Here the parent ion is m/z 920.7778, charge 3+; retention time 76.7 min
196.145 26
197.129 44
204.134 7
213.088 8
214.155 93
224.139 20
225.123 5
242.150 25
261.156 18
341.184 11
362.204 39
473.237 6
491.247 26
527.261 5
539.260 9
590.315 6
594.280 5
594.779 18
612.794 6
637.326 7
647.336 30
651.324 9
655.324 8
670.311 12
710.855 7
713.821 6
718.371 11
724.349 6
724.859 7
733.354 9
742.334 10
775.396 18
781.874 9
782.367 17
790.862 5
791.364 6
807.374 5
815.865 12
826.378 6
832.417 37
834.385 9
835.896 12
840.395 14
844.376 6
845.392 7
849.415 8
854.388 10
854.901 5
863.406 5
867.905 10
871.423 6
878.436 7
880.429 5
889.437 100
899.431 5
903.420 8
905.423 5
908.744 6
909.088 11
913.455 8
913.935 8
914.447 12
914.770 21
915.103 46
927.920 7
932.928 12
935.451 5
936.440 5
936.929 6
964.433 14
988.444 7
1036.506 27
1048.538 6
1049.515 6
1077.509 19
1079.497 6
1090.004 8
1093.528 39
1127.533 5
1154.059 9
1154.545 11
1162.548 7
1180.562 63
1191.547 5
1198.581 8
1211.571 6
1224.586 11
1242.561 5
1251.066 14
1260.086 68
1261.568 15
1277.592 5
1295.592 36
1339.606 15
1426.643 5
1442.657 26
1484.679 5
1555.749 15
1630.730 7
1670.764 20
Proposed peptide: unidentified
Precursor neutral mass: 2759.312 Da

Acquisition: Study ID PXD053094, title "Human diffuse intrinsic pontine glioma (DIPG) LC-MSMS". Species: Homo sapiens. Conditions of this sample: material: anti-Flag immunoprecipitate from whole-cell lysate; extract: Flag affinity pull-down, SDS-PAGE gel bands. The peptides result from digestion with trypsin. The peptide ions were fragmented by HCD; the mass spectrometer was Q Exactive HF.